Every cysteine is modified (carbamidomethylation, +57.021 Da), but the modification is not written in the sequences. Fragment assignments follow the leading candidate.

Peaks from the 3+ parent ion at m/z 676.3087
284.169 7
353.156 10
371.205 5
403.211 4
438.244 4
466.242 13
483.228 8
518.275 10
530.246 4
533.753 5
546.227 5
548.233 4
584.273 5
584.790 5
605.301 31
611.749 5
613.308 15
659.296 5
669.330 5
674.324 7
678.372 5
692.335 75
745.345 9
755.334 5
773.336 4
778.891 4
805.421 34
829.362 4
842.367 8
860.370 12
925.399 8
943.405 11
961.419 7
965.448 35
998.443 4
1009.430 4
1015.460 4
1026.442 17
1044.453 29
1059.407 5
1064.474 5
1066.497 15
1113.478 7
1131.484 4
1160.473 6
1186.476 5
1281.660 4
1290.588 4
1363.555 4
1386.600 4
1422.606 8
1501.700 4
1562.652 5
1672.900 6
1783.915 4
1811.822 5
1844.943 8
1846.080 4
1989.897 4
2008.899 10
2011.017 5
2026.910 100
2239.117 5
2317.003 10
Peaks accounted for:
- y2, 284.169
- y3, 371.205
- y4, 518.275
- y5, 605.301
- y6, 692.335
- y7, 805.421
- y7++, 403.211
- y8, 965.448
- y8++, 483.228
- y9, 1066.497
- y9++, 533.753
- y10++, 584.273
- y15, 1811.822
- b4, 353.156
- b5, 466.242
- b6, 613.308
- b7, 773.336
- b8, 860.370
- b9, 961.419
- b11++, 611.749
- b13, 1422.606
- b14++, 755.334
- y6-H2O, 674.324
- y14-NH3++, 829.362
- b8-H2O, 842.367
- b9-H2O, 943.405
- b10-H2O, 1044.453
- b12-H2O++, 659.296
- a5, 438.244
- a7, 745.345
- parent, 2026.910
What it could be:
1. GSAHLFCSTTCLSSFSHK (prob. 0.99)
Modified residues: only the fixed ones
Calculated mass: 2025.9037 Da
Precursor error: +0.3 ppm
Share of listed intensity explained: 73%
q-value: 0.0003

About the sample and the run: The sample was prepared from Mus musculus. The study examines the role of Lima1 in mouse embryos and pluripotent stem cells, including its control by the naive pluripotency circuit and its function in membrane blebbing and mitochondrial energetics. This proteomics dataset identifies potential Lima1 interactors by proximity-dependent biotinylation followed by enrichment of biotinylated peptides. The sample: treatment: proximity-dependent biotinylation of Lima1 interactors; extract: anti-biotin antibody enrichment of biotinylated peptides. Protein digestion was performed with trypsin. Spectrometer: timsTOF Pro. The software merged each recognised isotope cluster into one peak at charge 1.